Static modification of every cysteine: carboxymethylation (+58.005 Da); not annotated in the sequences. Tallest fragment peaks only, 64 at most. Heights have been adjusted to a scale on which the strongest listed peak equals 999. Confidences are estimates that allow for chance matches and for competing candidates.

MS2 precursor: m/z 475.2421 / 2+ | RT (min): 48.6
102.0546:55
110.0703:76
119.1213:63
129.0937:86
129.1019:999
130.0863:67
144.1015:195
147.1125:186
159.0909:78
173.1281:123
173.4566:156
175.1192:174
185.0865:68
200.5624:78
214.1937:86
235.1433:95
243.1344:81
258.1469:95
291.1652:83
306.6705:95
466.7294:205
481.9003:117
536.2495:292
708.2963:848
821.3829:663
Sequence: KLGDCISR
Probability correct: 0.98
PTMs: only the fixed ones; Calculated monoisotopic mass: 948.4699 Da; Error: -0.2 ppm; Matched intensity: 45%; Bond coverage: 4 of 7; Species: Mus musculus; Residues the ladder does not order: G3-D4, C5-S7
Marked peaks: y1 = 175.12, y4 = 536.25, y6 = 708.30, y7 = 821.38, a2 = 214.19, prec-NH3^2+ = 466.73

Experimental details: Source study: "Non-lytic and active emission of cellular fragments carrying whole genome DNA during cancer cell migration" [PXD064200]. organism=Mus musculus. The protease used was trypsin. MS/MS acquired on Orbitrap Fusion.